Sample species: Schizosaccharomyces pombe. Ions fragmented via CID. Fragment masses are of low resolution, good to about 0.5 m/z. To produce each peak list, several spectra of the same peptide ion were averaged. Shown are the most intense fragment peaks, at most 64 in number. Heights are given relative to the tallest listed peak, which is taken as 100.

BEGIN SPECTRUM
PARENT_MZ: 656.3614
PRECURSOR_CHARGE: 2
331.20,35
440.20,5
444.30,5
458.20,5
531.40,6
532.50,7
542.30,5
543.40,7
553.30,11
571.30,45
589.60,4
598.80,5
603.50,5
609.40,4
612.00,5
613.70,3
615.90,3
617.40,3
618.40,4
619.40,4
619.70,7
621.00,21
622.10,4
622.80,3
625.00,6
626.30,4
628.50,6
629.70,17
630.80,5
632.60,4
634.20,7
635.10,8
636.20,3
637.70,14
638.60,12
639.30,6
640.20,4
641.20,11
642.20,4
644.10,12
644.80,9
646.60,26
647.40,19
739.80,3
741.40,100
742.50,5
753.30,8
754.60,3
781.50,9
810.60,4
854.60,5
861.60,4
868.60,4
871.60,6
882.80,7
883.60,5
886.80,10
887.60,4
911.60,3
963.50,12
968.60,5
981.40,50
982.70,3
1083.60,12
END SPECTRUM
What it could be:
  DIDGGIPISIPSK (prob. 99%)
Modified residues: none
Formula: C58H98N14O20
Matched intensity: 52%
Bonds covered: 9 of 12
Species: Schizosaccharomyces pombe
Order not fixed by the main ion series: D1-I2, P11-K13
Explained peaks: y7+ at 741.40, b10+ at 981.40, b6+ at 571.30, y3+ at 331.20, b10-H2O+ at 963.50, y11+ at 1083.60, y6+ at 644.10, b6-H2O+ at 553.30, b8+ at 781.50, y5+ at 531.40, y8+ at 854.60, b5-H2O+ at 440.20, y10+ at 968.60, b5+ at 458.20, y4+ at 444.30, y7+ isotope at 742.50, b9+ at 868.60, y6-H2O+ at 626.30, y9+ at 911.60